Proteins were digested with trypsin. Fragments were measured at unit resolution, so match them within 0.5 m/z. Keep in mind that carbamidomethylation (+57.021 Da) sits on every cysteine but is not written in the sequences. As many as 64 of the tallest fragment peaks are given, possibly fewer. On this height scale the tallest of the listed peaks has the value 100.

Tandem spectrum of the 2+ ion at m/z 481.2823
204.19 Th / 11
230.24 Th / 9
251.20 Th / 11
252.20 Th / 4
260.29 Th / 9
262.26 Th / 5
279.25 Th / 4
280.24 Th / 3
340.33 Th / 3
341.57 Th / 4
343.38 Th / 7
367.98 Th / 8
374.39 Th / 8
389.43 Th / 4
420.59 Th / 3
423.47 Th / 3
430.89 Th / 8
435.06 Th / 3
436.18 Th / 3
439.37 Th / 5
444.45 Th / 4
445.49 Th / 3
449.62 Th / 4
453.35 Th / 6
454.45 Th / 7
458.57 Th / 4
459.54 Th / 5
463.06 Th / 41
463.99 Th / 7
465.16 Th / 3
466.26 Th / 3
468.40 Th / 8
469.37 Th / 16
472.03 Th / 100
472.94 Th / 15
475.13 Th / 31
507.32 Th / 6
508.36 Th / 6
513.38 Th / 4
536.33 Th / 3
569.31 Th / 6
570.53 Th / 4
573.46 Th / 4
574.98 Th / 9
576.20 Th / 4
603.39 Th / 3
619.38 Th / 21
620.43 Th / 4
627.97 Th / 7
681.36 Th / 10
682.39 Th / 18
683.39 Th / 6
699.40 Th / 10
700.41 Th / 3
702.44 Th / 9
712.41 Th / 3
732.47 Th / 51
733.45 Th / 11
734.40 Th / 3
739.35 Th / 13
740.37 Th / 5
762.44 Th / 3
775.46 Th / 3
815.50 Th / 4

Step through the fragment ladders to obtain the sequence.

The precursor has m/z 481.2823 and charge 2+, which gives a neutral mass of 960.550 Da.

y ladder as read from the C-terminus, with water plus a proton (19.018) as the base:
y2 260.29: +241.27 = a mass that would fit K/Q + L/I
y3 389.43: +129.14 = E
y5 619.38: +229.95 = a mass that would fit D + D, or E + T, or M + V
y6 732.47: +113.09 = L/I
Mass difference, last y ion to MH+: 229.09 = a mass that would fit D + N, or K/Q + T

The b series is read from the N-terminus and starts from a proton (1.007):
b2 230.24: +229.23 = a mass that would fit D + N, or K/Q + T
b3 343.38: +113.14 = L/I
b4 444.45: +101.07 = T
b5 573.46: +129.01 = E
b6 702.44: +128.98 = E
b7 815.50: +113.06 = L/I
MH+ minus water minus the last b ion: 128.05 = K/Q

From these steps alone: [229.23 Da]LTEEL(K/Q). Leu and Ile weigh the same, so both are written L.

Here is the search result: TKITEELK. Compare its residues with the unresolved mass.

- TK: calculated 229.143, observed 229.23
Its calculated mass is 960.549 Da, and the precursor gives 960.550.

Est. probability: 0.99
Marked peaks:
230.24 → b2
260.29 → y2
343.38 → b3
389.43 → y3
444.45 → b4
472.03 → precursor-H2O++
573.46 → b5
619.38 → y5
620.43 → y5 iso1
702.44 → b6
732.47 → y6
733.45 → y6 iso1
815.50 → b7